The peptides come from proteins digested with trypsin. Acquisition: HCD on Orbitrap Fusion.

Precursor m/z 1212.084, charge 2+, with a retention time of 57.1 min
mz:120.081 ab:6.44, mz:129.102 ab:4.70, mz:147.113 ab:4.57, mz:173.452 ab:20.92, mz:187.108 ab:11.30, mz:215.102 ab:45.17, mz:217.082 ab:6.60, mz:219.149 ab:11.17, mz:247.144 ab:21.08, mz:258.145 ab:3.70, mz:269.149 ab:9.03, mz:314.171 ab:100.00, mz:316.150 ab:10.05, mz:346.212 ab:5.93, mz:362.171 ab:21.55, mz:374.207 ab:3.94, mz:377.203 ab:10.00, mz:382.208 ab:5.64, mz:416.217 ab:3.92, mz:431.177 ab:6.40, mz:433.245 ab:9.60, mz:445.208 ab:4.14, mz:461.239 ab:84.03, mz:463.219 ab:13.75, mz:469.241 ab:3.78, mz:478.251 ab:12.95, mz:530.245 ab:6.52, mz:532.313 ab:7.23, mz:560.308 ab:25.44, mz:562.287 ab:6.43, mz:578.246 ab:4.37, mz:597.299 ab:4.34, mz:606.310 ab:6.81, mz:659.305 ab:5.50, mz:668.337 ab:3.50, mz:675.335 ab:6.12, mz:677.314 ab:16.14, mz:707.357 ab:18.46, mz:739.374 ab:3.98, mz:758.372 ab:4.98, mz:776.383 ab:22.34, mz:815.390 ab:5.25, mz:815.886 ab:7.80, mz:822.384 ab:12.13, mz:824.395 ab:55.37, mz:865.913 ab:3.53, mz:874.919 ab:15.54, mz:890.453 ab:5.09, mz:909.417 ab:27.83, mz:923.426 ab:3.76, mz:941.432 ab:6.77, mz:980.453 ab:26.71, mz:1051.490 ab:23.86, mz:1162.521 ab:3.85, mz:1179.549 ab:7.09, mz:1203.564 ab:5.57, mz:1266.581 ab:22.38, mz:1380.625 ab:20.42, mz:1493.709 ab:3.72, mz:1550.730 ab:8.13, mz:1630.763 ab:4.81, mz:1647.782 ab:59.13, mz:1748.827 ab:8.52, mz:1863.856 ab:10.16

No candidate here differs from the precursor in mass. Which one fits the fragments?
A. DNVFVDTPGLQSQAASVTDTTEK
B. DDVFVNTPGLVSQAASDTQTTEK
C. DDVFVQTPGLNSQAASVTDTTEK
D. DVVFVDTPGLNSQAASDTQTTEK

Answer: D
Compare the matched b and y ions: 4 for A, 11 for B, 4 for C and 25 for D.

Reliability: 0.99
Marked peaks:
| m/z | ion |
|---|---|
| 120.08 | imm(F) |
| 129.10 | y1-H2O |
| 147.11 | y1 |
| 187.11 | a2 |
| 215.10 | b2 |
| 217.08 | int DT |
| 219.15 | int VF-CO |
| 247.14 | int VF |
| 258.15 | y2-H2O |
| 314.17 | b3 |
| 316.15 | int VDT |
| 346.21 | int VVF |
| 362.17 | int FVD |
| 377.20 | y3 |
| 382.21 | int PGLN |
| 433.25 | a4 |
| 461.24 | b4 |
| 463.22 | int FVDT |
| 469.24 | int PGLNS |
| 478.25 | y4 |
| 532.31 | a5 |
| 560.31 | b5 |
| 597.30 | int PGLNSQ |
| 606.31 | y5 |
| 675.34 | b6 |
| 707.36 | y6 |
| 758.37 | b7-H2O |
| 776.38 | b7 |
| 815.39 | y16-H2O 2+ |
| 815.89 | y16-NH3 2+ |
| 822.38 | y7 |
| 824.40 | y16 2+ |
| 865.91 | y17-H2O 2+ |
| 874.92 | y17 2+ |
| 909.42 | y8 |
| 923.43 | y18-H2O 2+ |
| 980.45 | y9 |
| 1051.49 | y10 |
| 1162.52 | y11-NH3 |
| 1179.55 | y11 |
| 1203.56 | precursor-NH3 2+ |
| 1266.58 | y12 |
| 1380.63 | y13 |
| 1493.71 | y14 |
| 1550.73 | y15 |
| 1630.76 | y16-NH3 |
| 1647.78 | y16 |
| 1748.83 | y17 |
| 1863.86 | y18 |